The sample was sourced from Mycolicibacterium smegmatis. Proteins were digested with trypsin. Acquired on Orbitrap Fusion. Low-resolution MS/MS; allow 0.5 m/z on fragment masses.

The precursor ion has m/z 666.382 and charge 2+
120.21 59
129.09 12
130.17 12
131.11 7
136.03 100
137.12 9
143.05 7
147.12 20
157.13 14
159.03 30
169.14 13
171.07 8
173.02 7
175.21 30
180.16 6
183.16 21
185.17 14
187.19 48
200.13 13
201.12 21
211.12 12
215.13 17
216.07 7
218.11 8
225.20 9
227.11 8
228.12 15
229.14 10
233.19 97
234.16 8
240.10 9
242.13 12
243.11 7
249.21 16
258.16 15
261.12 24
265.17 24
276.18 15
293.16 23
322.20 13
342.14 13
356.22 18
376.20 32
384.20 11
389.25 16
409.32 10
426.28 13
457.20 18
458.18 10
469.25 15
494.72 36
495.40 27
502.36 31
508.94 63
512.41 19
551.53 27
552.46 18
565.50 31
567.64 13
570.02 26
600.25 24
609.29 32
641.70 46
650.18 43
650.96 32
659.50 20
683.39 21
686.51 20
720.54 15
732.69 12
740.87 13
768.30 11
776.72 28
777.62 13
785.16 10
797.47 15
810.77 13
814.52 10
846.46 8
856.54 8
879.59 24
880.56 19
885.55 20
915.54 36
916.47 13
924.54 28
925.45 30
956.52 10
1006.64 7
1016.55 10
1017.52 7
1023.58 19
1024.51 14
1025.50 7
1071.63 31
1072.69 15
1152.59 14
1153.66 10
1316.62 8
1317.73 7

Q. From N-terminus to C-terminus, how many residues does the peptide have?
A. The peptide is 12 residues long.

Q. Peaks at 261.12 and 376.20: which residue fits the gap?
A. The match is aspartate (D): gap 115.08, residue mass 115.03.

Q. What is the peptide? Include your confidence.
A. FLDAAQAIIIEK
How sure: 99%
Alternative assignments: none in contention

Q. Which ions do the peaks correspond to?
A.
  129.09 y1-H2O+
  147.12 y1+
  233.19 a2+
  258.16 y2-H2O+
  261.12 b2+
  276.18 y2+
  376.20 b3+
  389.25 y3+
  502.36 y4+
  686.51 y6+
  797.47 y7-NH3+
  814.52 y7+
  885.55 y8+
  925.45 b9-H2O+
  956.52 y9+
  1071.63 y10+
  1072.69 y10+ isotope